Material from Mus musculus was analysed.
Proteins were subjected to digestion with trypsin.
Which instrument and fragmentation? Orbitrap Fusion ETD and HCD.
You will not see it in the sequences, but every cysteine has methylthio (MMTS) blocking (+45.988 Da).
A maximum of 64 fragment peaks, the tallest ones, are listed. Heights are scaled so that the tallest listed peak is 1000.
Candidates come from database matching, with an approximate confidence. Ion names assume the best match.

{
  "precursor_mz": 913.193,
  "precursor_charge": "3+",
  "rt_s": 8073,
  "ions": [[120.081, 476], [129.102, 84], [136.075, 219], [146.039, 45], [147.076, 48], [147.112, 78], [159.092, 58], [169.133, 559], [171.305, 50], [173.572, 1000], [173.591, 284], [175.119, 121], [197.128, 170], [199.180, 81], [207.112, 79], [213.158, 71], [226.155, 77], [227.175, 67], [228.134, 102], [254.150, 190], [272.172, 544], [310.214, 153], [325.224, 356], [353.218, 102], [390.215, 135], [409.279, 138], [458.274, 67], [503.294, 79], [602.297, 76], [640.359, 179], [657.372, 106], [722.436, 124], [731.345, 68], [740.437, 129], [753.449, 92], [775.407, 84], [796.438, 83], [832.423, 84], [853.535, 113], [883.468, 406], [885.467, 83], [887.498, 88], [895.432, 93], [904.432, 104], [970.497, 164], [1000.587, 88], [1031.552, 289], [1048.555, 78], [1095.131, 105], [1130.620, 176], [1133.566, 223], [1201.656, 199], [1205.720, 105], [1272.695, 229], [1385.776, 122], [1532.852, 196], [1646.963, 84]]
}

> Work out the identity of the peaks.
147.11 = y1 | 390.22 = y3 | 503.29 = y4 | 640.36 = y5 | 753.45 = y6 | 1031.55 = y8 | 1130.62 = y9 | 1201.66 = y10 | 1272.70 = y11 | 1385.78 = y12 | 1532.85 = y13 | 1095.13 = y19 2+ | 254.15 = b3 | 353.22 = b4 | 1205.72 = b12 | 129.10 = a2 | 226.16 = a3 | 325.22 = a4 | 310.21 = int(PVL) | 409.28 = int(VPVL) | 120.08 = Imm-F | 159.09 = Imm-W

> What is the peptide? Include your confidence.
VGPVPVLVMSLLFIAAVFMLHIWGK
P(correct): 0.99